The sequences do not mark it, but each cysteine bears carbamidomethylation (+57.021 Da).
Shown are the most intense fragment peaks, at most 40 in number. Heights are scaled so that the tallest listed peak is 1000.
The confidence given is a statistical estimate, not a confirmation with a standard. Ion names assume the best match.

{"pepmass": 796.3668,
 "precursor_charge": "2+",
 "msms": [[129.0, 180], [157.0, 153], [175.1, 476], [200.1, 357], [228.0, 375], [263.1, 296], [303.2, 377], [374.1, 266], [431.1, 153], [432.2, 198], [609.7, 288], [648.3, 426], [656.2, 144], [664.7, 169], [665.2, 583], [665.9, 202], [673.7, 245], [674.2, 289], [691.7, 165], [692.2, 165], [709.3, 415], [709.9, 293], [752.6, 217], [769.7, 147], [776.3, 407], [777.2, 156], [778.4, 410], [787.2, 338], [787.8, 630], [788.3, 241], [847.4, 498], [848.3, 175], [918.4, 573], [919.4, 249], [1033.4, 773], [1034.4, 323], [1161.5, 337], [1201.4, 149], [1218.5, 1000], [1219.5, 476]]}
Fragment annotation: y_1 (175.1), y_2 (303.2), y_3 (432.2), y_5 (648.3), y_6 (776.3), y_7 (847.4), y_8 (918.4), y_9 (1033.4), y_10 (1161.5), y_11 (1218.5), y_11^2 (609.7), y_12^2 (673.7), b_4 (374.1), b_5 (431.1), b_7 (674.2), y_11-NH3 (1201.4), b_2-H2O (157.0), b_3-H2O (228.0), b_7-H2O (656.2), y_13^2 or b_14^2 (709.3), precursor-H2O^2 (787.2), y_6+i (777.2), y_7+i (848.3), y_8+i (919.4), y_9+i (1034.4), y_11+i (1219.5)
Peptide call: SSAQGQDAAQSEEKR
Assignment confidence: 99%
PTMs: none; Molecular formula: C61H102N22O28; Bonds covered: 11 of 14; Precursor neutral mass: 1590.719 Da; Residues whose order the peaks leave open: S1-A3, S11-E12

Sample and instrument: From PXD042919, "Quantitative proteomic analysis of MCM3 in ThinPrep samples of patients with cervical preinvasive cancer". Organism(s): Homo sapiens. Sample conditions: material: cervical cytology cells (ThinPrep liquid-based sample); method: Orbitrap Fusion Lumos, DDA. enzyme=trypsin. Fragment masses are of low resolution, good to about 0.5 m/z.